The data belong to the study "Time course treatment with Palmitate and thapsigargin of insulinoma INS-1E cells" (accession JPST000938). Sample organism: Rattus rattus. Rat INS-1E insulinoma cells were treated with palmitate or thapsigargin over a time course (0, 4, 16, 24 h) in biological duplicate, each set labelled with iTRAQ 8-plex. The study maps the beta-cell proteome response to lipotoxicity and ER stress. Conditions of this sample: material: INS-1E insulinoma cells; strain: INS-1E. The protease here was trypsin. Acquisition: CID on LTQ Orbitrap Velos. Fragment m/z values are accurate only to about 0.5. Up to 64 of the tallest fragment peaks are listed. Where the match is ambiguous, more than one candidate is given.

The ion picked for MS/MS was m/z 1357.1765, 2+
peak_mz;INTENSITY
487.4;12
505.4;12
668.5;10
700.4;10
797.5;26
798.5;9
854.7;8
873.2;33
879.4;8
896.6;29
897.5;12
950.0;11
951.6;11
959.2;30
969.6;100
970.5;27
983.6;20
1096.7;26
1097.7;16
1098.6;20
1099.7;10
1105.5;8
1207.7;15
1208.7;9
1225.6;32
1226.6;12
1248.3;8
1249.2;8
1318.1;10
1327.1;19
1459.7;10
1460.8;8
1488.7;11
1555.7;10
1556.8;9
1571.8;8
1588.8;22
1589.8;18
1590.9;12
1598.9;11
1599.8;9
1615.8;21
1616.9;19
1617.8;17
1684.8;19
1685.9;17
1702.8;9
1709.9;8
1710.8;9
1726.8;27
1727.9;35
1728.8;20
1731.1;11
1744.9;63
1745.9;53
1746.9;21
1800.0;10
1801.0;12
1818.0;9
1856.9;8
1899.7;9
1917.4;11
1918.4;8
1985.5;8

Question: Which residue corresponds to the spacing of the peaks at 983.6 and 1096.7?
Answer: Observed difference: 113.1. Matching residue: leucine or isoleucine (L/I). Residue mass: 113.1.

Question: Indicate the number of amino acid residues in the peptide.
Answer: The peptide is 20 residues long.

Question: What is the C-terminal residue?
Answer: Arginine, R.

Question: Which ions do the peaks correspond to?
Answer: 969.6 b6, 1744.9 y14, 1745.9 y14 isotope, 1727.9 y14-NH3, 873.2 y14++, 1225.6 y10, 959.2 y16++, 896.6 y7, 970.5 b6 isotope, 797.5 b4, 1096.7 y9, 1615.8 y13, 1728.8 y14-NH3 isotope, 1098.6 b7, 983.6 y8, 1616.9 y13 isotope, 1097.7 y9 isotope, 1207.7 y10-H2O, 505.4 b2, 1226.6 y10 isotope, 487.4 b2-H2O, 1801.0 b13-NH3, 897.5 y7 isotope, 1488.7 b10, 951.6 b6-H2O, 1731.1 b12, 668.5 b3, 1099.7 b7 isotope, 1800.0 b13-H2O, 700.4 y5, 1818.0 b13, 798.5 b4 isotope, 854.7 b5

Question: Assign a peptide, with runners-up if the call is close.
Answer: [+304.2054]-SIYEGDESFRELSPVSFQYR, almost certain

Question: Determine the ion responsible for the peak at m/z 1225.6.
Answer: Assignment for m/z 1225.6: y10, i.e. the last 10 residues (ELSPVSFQYR), charge 1+.

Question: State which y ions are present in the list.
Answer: y5, y7, y8, y9, y10, y13, y14 and y16.